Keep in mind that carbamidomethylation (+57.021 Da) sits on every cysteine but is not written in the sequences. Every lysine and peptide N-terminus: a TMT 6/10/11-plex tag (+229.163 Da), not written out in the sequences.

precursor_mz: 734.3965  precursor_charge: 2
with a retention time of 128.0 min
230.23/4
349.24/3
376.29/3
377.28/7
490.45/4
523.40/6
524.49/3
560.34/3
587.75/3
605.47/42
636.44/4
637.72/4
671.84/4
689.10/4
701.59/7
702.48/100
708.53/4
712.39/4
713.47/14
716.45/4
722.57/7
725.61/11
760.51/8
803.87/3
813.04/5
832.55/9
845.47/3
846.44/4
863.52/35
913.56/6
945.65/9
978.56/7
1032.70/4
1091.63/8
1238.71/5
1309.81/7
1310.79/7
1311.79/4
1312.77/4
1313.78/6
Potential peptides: {"FIDQVLSTCR": "99%"}
Molecular formula: C61[13C]4H107N16[15N]O19S | Precursor error: +2.0 ppm | Explained intensity: 42% | Cleavages seen: 6 of 9 | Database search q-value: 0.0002 | From protein: Protein prenyltransferase alpha subunit repeat-containing protein 1 (PTAR1, Q7Z6K3) | Species: Homo sapiens
Peak annotations: y4 = 523.40, y5 = 636.44, y7 = 863.52, y8 = 978.56, y9 = 1091.63, b1 = 377.28, b2 = 490.45, b3 = 605.47, b5 = 832.55, b6 = 945.65, b7 = 1032.70, y7-H2O = 845.47, y7-NH3 = 846.44, b4-NH3 = 716.45, a1 = 349.24, p-H2O^2 = 725.61

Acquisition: The biological material was derived from Homo sapiens. The sample: run type: fraction series; strain: Jurkat; material: cells; health: T-cell acute lymphoblastic leukemia cell line; time: 4 hours; tmt channels: vehicle (DMSO) x3, ALV1 1 µM, ALV2 1 µM; fraction: 20. Proteins were digested with trypsin. Run on Orbitrap Fusion Lumos, fragmented with CID. Fragment m/z values are accurate only to about 0.5.